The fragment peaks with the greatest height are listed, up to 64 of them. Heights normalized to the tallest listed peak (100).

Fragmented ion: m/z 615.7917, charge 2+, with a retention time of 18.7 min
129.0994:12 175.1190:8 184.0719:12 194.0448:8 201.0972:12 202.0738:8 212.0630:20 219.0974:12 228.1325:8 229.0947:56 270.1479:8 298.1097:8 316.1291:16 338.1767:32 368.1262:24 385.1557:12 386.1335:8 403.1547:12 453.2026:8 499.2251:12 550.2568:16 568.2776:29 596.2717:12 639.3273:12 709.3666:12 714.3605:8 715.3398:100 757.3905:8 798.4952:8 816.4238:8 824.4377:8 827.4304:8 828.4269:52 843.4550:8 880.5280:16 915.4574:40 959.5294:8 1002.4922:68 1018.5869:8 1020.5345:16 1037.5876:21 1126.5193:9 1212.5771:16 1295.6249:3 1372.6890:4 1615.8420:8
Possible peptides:
#1 NNSSLFTEYR (0.99)
Modifications: none; Precursor mass error: +1.0 ppm; Explained intensity: 59%; Order taken from the database: T7-E8
Marked peaks:
129.0994 12 ?
175.1190 8 y1
184.0719 12 ?
194.0448 8 ?
201.0972 12 a2
202.0738 8 ?
212.0630 20 b2-NH3
219.0974 12 ?
228.1325 8 ?
229.0947 56 b2
270.1479 8 ?
298.1097 8 b3-H2O
316.1291 16 b3
338.1767 32 y2
368.1262 24 ?
385.1557 12 ?
386.1335 8 b4-NH3
403.1547 12 b4
453.2026 8 ?
499.2251 12 ?
550.2568 16 y4-H2O
568.2776 29 y4
596.2717 12 ?
639.3273 12 ?
709.3666 12 ?
714.3605 8 ?
715.3398 100 y5
757.3905 8 ?
798.4952 8 ?
816.4238 8 ?
824.4377 8 ?
827.4304 8 ?
828.4269 52 y6
843.4550 8 ?
880.5280 16 ?
915.4574 40 y7
959.5294 8 ?
1002.4922 68 y8
1018.5869 8 ?
1020.5345 16 ?
1037.5876 21 ?
1126.5193 9 ?
1212.5771 16 ?
1295.6249 3 ?
1372.6890 4 ?
1615.8420 8 ?

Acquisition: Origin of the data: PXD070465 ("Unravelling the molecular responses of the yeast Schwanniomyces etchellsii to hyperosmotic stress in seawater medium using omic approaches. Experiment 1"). Cells lysed, protein cleaned on 1D SDS-PAGE gel, trypsin digestion; nanoLC C18, 45 min gradient, TripleTOF 6600plus in SWATH mode, spectral library from gel slices. Sample conditions: organism: Schwanniomyces etchellsii; strain: CECT 11406; material: yeast cells. Digestion protease: trypsin. Instrument | TripleTOF 6600+.